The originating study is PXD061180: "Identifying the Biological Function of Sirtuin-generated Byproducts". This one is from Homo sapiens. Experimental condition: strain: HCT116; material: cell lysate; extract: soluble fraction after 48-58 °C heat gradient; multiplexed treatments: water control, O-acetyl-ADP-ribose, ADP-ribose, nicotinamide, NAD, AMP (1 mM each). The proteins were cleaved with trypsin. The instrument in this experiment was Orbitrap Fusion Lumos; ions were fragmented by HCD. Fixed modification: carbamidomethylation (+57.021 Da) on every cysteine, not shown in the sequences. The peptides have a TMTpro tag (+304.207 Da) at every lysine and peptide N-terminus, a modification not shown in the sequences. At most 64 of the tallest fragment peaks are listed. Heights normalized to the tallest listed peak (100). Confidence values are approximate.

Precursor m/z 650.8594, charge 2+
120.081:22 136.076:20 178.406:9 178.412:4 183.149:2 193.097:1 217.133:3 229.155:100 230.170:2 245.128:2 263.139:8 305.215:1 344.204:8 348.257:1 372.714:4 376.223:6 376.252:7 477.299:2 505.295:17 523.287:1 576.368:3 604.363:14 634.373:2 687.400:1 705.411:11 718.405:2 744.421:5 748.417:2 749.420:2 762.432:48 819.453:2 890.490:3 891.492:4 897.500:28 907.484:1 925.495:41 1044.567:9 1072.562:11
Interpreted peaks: F immonium (120.081), Y immonium (136.076), internal FP-CO (217.133), y2 (229.155), internal FP (245.128), whole tag (305.215), a1 (348.257), y3 (376.223), b1 (376.252), a2 (477.299), b2 (505.295), a3 (576.368), b3 (604.363), b4-H2O (687.400), b4 (705.411), b5-H2O (744.421), b5 (762.432), a6 (897.500), b6-H2O (907.484), b6 (925.495), a7 (1044.567), b7 (1072.562)
Best match: AEVTGYFPL [0.99]
Elemental formula: C56[13C]7H94N10[15N]2O17
Theoretical neutral mass: 1299.7035 Da
Error: +0.5 ppm
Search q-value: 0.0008
From protein: Lysosomal alpha-glucosidase (GAA, P10253)
Location: 761-769
Neutral mass: 1299.704 Da
Cleavage: one end was not made by the enzyme